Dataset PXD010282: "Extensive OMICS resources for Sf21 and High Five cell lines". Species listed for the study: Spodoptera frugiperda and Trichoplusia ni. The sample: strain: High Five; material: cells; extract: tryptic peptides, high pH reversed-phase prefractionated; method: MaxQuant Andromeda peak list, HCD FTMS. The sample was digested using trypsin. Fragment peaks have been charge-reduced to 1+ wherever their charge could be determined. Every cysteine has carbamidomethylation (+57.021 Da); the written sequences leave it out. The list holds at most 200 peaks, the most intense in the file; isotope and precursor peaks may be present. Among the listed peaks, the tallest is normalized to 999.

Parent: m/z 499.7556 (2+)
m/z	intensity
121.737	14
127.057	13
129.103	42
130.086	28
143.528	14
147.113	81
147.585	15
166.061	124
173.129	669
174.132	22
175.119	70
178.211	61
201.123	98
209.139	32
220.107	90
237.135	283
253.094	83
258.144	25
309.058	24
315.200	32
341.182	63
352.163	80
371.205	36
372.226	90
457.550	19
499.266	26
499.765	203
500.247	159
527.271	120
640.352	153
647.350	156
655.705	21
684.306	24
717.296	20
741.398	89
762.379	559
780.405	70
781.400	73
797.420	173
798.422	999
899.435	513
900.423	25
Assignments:
* 147.113 = y1
* 315.200 = y3
* 372.226 = y4
* 647.350 = y7
* 762.379 = y8
* 899.435 = y9
* 237.135 = b2
* 352.163 = b3
* 684.306 = b7
* 129.103 = y1-H2O
* 130.086 = y1-NH3
* 201.123 = y2-NH3
* 209.139 = a2
Top candidate: VHN(deam)FGAGPAK
Match probability: 0.99
Mods: deamidation on N3; Monoisotopic mass: 997.4981 Da; Error: -1.5 ppm; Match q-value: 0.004; Protein: Phosphoserine aminotransferase (LOC113500574, A0A7E5W997); Taxon: Trichoplusia ni; Neutral mass: 997.497 Da; Order not fixed by the main ion series: F4-A6, P8-A9